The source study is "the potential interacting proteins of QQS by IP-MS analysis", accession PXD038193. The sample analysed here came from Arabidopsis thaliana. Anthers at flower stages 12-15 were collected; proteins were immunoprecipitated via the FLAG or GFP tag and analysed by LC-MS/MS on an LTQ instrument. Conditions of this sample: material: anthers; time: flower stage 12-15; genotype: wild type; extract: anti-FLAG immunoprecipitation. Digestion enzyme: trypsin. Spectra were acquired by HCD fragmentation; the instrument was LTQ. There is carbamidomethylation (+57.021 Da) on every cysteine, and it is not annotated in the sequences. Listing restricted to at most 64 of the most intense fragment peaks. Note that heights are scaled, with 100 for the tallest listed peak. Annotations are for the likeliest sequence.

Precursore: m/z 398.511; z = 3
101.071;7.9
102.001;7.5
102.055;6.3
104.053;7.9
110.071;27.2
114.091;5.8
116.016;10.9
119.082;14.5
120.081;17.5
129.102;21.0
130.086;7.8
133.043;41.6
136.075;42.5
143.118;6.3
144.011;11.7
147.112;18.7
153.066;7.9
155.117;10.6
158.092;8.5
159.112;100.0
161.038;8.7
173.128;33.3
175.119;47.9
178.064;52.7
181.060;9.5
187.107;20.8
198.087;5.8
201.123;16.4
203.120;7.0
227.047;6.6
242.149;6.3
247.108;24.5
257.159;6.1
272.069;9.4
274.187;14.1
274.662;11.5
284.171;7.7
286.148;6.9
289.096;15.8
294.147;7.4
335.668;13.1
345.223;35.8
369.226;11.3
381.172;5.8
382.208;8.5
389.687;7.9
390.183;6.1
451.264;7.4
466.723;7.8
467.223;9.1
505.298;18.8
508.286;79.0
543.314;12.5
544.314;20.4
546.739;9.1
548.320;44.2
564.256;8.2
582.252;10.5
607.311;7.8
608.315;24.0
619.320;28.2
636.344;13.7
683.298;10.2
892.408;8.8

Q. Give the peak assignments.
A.
y1 175.12
y4 548.32
imm Y 136.08
imm C(cam) 133.04
imm H 110.07
y4 2+ 274.66
y8 2+ 546.74
y7 2+ 13C 467.22
y1-NH3 158.09
y7 2+ 466.72
y3 451.26

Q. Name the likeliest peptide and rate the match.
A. TCCSHPLYR (prob. 99%)

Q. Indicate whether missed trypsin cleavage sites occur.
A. There are none.

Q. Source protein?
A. Isopentenyl-diphosphate Delta-isomerase I, chloroplastic (IPP1, Q38929), residues 144 to 152 (shared; other genes: 8).

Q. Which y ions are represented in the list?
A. y1, y3, y4, y7 and y8.